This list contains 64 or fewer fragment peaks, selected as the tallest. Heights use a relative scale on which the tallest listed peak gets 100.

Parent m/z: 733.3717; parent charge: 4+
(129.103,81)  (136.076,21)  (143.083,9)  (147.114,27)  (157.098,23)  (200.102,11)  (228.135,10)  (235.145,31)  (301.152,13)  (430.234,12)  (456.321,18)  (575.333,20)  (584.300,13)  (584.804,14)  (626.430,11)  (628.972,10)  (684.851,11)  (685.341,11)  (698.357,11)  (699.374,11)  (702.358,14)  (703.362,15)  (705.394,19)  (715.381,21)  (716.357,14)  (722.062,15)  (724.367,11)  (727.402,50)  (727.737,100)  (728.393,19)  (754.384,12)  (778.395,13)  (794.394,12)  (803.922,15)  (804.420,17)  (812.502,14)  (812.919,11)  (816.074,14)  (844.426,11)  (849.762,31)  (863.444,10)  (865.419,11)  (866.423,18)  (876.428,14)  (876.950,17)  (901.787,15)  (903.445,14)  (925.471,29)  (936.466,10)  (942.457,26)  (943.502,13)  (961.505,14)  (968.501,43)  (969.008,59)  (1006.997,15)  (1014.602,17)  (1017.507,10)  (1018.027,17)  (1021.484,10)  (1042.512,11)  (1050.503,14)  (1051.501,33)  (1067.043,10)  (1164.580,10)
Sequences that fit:
1. GVAGVTNAQVDLGKNEAVVSGSAGRDEMAK: highly likely
Modified residues: none
Mass error: +0.5 ppm
Intensity explained: 28%
Bond coverage: 11 of 29
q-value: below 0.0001
Taxon: Acididesulfobacillus acetoxydans
Neutral mass: 2929.458 Da
Assigned peaks:
(129.103,81)[a2]  (136.076,21)[none]  (143.083,9)[none]  (147.114,27)[y1]  (157.098,23)[b2]  (200.102,11)[none]  (228.135,10)[b3]  (235.145,31)[none]  (301.152,13)[none]  (430.234,12)[none]  (456.321,18)[none]  (575.333,20)[none]  (584.300,13)[none]  (584.804,14)[none]  (626.430,11)[none]  (628.972,10)[none]  (684.851,11)[none]  (685.341,11)[none]  (698.357,11)[none]  (699.374,11)[none]  (702.358,14)[none]  (703.362,15)[none]  (705.394,19)[none]  (715.381,21)[none]  (716.357,14)[none]  (722.062,15)[none]  (724.367,11)[none]  (727.402,50)[none]  (727.737,100)[none]  (728.393,19)[none]  (754.384,12)[y22+++]  (778.395,13)[none]  (794.394,12)[none]  (803.922,15)[b17-H2O++]  (804.420,17)[b17-NH3++]  (812.502,14)[none]  (812.919,11)[b17++]  (816.074,14)[y24+++]  (844.426,11)[none]  (849.762,31)[y25+++]  (863.444,10)[none]  (865.419,11)[none]  (866.423,18)[y17-NH3++]  (876.428,14)[none]  (876.950,17)[none]  (901.787,15)[y27+++]  (903.445,14)[y18++]  (925.471,29)[y28+++]  (936.466,10)[none]  (942.457,26)[none]  (943.502,13)[none]  (961.505,14)[none]  (968.501,43)[none]  (969.008,59)[none]  (1006.997,15)[none]  (1014.602,17)[none]  (1017.507,10)[y20++]  (1018.027,17)[none]  (1021.484,10)[y10]  (1042.512,11)[none]  (1050.503,14)[none]  (1051.501,33)[none]  (1067.043,10)[y21++]  (1164.580,10)[none]
Probable second peptide in the scan: AAASINAYLNGENR, charge 2, m/z 732.37; its peaks: b2 at 143.083, b4 at 301.152, y6 at 702.358, y7 at 865.419, y8 at 936.466, y9 at 1050.503

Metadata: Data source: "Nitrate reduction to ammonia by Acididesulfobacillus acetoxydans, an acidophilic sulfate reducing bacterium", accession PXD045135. In terms of species, the sample is from Acididesulfobacillus acetoxydans. Experimental condition: strain: DSM 29876; material: cells; medium: anoxic basal medium with glycerol and yeast extract; time: mid-exponential phase; treatment: nitrate as electron acceptor (20 mM nitrate). Peptides were generated by digestion with trypsin. The spectra come from Orbitrap Exploris 480, and fragmentation was by HCD.